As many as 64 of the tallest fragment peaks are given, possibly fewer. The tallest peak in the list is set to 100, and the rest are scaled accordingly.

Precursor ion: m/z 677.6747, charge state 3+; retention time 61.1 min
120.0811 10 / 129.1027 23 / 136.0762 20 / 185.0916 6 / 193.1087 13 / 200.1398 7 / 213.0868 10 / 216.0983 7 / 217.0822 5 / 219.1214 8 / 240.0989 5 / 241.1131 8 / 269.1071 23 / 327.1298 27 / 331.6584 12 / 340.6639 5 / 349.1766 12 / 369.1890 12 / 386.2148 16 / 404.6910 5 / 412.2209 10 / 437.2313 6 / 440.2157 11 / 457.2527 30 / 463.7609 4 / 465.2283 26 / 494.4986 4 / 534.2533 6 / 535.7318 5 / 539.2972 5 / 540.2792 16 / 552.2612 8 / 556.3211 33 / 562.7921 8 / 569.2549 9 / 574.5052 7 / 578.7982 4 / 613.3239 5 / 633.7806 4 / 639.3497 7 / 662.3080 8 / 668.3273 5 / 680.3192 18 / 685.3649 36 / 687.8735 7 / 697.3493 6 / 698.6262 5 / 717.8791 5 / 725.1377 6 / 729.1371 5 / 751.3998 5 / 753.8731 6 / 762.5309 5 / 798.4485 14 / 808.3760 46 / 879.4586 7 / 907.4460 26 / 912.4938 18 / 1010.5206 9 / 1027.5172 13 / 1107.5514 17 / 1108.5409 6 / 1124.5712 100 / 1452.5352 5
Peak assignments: y(3) (386.2148); y(4) (457.2527); y(5) (556.3211); y(6) (685.3649); y(7) (798.4485); y(8) (912.4938); y(9) (1027.5172); y(10) (1124.5712); y(10)++ (562.7921); b(2) (269.1071); b(4) (465.2283); b(5) (552.2612); b(6) (680.3192); b(6)++ (340.6639); b(7) (808.3760); b(7)++ (404.6910); b(8) (907.4460); y(3)-NH3 (369.1890); y(5)-NH3 (539.2972); y(10)-NH3 (1107.5514); b(5)-H2O (534.2533); b(6)-H2O (662.3080); b(6)-H2O++ (331.6584); a(2) (241.1131); a(4) (437.2313); int PD-CO (185.0916); int PD (213.0868); int SQ (216.0983); int PDN (327.1298); int PVSQ (412.2209); int QVPD (440.2157); int PVSQQ (540.2792); int PDNLE (569.2549); int PVSQQV (639.3497); int PDNLEV (668.3273)
Peptide: HMPVSQQVPDNLEVAPRN
Confidence: high, 99%
Next best: none close
PTMs: none; Chemical formula: C86H139N27O28S; Monoisotopic mass: 2030.0004 Da; Precursor error: +0.9 ppm; Share of listed intensity explained: 74%; Cleavages seen: 13 of 17; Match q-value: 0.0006; Source protein: Protein transport protein sec16 (LOC113494061, A0A7E5VI51); Species: Trichoplusia ni; Cleavage: one end was not made by the enzyme; Order taken from the database: H1-M2, P3-V4, P16-N18

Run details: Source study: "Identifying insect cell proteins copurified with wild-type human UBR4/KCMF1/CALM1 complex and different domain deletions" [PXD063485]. Species sampled: Trichoplusia ni. Sample details: strain: High Five cells; material: purified recombinant human UBR4/KCMF1/CALM1 complex with copurified insect proteins; extract: HisTrap affinity and size-exclusion purification. The digestion used Asp-N. The measurements used Orbitrap Exploris 480 as the mass spectrometer and HCD for fragmentation.